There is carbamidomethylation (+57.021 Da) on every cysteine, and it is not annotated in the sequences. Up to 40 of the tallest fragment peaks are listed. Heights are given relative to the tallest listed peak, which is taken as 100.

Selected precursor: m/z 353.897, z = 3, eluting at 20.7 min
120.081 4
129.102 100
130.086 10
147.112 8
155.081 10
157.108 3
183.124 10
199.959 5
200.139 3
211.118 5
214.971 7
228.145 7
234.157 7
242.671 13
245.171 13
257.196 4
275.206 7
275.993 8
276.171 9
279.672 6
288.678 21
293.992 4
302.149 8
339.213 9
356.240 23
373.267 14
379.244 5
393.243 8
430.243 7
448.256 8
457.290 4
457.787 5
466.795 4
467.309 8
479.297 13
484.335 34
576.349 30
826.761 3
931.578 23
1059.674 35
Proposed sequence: RAKKPGFKK (99%)
Molecular formula: C49H86N16O10
Calculated monoisotopic mass: 1058.6713 Da
Explained intensity: 77%
Protein: Nucleoplasmin-2 (NPM2, Q86SE8)
Protein's organism: Homo sapiens
Order not shown by the fragments: R1-A2, G6-F7
Interpreted peaks:
- immonium F, 120.081
- y1-18, 129.102
- y1-17, 130.086
- y1, 147.112
- PG internal, 155.081
- AK internal, 200.139
- b2-17, 211.118
- b2, 228.145
- b4-17^2, 234.157
- b4^2, 242.671
- y2-18, 257.196
- y2, 275.206
- FK internal, 276.171
- y5^2, 288.678
- PGF internal, 302.149
- b3-17, 339.213
- b3, 356.240
- b7^2, 393.243
- KPGF internal, 430.243
- b8^2, 457.290
- b4-17, 467.309
- y4, 479.297
- b4, 484.335
- y5, 576.349
- p, 1059.674

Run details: The material is from Homo sapiens. The experiment did not involve protease digestion of the sample. The spectra were recorded on Orbitrap Fusion Lumos.